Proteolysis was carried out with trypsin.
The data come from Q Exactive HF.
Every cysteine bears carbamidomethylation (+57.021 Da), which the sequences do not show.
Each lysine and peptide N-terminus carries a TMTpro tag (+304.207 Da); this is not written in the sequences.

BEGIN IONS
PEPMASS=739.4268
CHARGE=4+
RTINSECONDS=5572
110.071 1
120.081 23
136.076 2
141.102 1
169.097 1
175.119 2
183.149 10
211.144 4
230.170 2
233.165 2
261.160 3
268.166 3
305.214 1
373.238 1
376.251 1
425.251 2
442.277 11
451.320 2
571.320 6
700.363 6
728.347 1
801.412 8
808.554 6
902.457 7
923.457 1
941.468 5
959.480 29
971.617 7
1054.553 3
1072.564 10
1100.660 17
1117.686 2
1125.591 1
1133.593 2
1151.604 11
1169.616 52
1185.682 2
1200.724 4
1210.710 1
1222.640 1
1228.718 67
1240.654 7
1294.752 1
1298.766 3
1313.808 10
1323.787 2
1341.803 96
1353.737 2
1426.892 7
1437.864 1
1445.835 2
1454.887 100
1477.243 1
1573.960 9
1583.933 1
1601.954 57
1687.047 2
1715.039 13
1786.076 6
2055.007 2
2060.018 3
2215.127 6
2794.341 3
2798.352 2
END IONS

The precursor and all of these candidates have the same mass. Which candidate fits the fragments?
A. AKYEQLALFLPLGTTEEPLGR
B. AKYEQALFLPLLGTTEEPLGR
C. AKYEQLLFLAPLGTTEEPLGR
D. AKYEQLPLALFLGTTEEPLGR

AKYEQLLFLAPLGTTEEPLGR (C).

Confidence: very high
Interpreted peaks:
1454.887  b7
1341.803  b6
1228.718  b5
1601.954  b8
1169.616  y11
959.480  y9
120.081  imm(F)
1100.660  b4
1715.039  b9
1151.604  y11-H2O
442.277  y4
183.149  internal PL-CO
1313.808  a6
1072.564  y10
1573.960  a8
801.412  y7
1240.654  y12
902.457  y8
971.617  b3
1426.892  a7
700.363  y6
1786.076  b10
571.320  y5
808.554  b2
941.468  y9-H2O
211.144  internal PL
1200.724  a5
268.166  internal PLG
1054.553  y10-H2O
261.160  internal LF
233.165  internal LF-CO
175.119  y1
136.076  imm(Y)
425.251  y4-NH3
1323.787  b6-H2O
1353.737  y13
1687.047  a9
1222.640  y12-H2O
376.251  b1
305.214  tag ion
169.097  internal AP
1210.710  b5-H2O
141.102  internal AP-CO
1583.933  b8-H2O
1437.864  b7-NH3